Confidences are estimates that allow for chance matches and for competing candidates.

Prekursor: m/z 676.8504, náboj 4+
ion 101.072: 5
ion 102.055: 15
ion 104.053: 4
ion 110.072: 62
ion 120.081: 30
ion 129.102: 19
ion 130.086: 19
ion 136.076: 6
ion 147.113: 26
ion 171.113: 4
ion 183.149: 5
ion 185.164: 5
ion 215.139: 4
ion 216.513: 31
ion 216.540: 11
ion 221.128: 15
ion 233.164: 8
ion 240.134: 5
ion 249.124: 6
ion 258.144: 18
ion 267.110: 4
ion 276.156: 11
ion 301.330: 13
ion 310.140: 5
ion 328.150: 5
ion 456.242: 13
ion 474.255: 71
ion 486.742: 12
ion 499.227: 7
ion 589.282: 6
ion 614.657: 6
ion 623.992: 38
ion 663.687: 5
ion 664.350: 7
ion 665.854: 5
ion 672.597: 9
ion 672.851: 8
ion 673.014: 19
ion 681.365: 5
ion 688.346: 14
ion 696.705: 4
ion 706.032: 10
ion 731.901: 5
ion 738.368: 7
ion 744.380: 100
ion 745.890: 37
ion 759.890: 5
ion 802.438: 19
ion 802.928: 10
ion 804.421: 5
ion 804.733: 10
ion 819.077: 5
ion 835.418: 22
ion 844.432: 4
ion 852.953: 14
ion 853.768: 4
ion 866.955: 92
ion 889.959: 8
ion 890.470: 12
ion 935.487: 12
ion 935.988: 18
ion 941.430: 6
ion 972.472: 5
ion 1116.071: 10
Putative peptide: SGLIRVREFTMAEIEHFVDPTEK - 99%
Modified residues: none | Chemical formula: C120H190N32O37S | Explained intensity: 79% | Bond coverage: 11 of 22 | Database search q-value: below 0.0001 | Protein: Glycine--tRNA ligase (Gars1, Q9CZD3) | Position in protein: 328-350 | Residues whose order the peaks leave open: S1-L3, I4-A12, P20-T21
Marked peaks: imm(E) (102.055), imm(M) (104.053), imm(H) (110.072), imm(F) (120.081), y1-H2O (129.102), y1-NH3 (130.086), y1 (147.113), internal GL (171.113), internal FT-CO (221.128), b3-H2O (240.134), internal FT (249.124), b3 (258.144), internal EH (267.110), y2 (276.156), internal PTE-H2O (310.140), internal PTE (328.150), y4-H2O (456.242), y4 (474.255), y8^2+ (486.742), internal HFVD (499.227), y5 (589.282), b16^3+ (623.992), precursor-NH3^4+ (672.597), b12-NH3^2+ (672.851), b17^3+ (673.014), b12^2+ (681.365), y6 (688.346), b18^3+ (706.032), b19^3+ (744.380), b13^2+ (745.890), b14^2+ (802.438), y7 (835.418), b15^2+ (866.955), b16^2+ (935.487), b16^2+ isotope (935.988), y8 (972.472), b19^2+ (1116.071)

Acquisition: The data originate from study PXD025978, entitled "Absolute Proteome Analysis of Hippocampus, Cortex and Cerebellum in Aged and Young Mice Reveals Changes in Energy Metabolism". Species sampled: Mus musculus. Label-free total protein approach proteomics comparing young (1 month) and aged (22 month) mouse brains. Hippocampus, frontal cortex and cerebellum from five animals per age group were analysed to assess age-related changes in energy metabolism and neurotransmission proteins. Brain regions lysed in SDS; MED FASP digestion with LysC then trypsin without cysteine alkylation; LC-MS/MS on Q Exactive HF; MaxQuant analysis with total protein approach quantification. Recorded for this sample: strain: C57BL/10J; extract: SDS lysate, MED FASP LysC and trypsin digest. The protease here was trypsin. Tandem mass spectra were obtained on Q Exactive HF by means of HCD fragmentation.